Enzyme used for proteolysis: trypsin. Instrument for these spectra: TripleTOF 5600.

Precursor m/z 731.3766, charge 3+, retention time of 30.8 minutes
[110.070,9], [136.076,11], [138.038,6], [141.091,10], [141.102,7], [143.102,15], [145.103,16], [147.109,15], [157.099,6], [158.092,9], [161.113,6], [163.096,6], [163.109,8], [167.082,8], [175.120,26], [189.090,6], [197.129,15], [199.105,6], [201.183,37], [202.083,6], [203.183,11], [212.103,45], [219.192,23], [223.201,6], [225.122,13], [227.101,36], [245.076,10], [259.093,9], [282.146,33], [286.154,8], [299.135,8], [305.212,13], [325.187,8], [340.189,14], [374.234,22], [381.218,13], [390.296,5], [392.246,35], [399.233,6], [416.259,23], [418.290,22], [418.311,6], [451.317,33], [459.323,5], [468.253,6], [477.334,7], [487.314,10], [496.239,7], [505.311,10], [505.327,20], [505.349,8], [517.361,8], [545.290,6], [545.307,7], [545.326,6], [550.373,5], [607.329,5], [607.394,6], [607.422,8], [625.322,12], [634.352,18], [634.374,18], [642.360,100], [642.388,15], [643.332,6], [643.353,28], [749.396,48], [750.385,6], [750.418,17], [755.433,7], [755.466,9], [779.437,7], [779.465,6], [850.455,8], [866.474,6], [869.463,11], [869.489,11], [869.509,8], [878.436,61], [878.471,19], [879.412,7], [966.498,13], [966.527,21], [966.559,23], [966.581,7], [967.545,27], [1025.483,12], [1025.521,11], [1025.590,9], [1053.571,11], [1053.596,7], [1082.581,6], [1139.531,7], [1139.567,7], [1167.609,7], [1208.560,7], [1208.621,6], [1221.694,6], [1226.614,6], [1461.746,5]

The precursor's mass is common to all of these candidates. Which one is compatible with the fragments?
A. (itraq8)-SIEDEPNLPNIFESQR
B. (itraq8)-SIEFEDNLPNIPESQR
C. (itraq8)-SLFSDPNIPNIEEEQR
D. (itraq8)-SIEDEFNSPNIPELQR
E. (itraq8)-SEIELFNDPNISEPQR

D

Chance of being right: 99%
Interpreted peaks: 175.120 (y1+), 416.259 (y3+), 545.307 (y4+), 642.360 (y5+), 755.433 (y6+), 869.489 (y7+), 966.527 (y8+), 1053.571 (y9+), 1167.609 (y10+), 392.246 (b1+), 505.327 (b2+), 634.374 (b3+), 749.396 (b4+), 878.436 (b5+), 1025.521 (b6+), 1139.567 (b7+), 158.092 (y1-NH3+), 286.154 (y2-NH3+), 399.233 (y3-NH3+), 625.322 (y5-NH3+), 487.314 (b2-H2O+), 1208.560 (b8-H2O+), 477.334 (a2+), 299.135 (NSP internal), 325.187 (PNI internal), 340.189 (IPE internal), 305.212 (intact tag)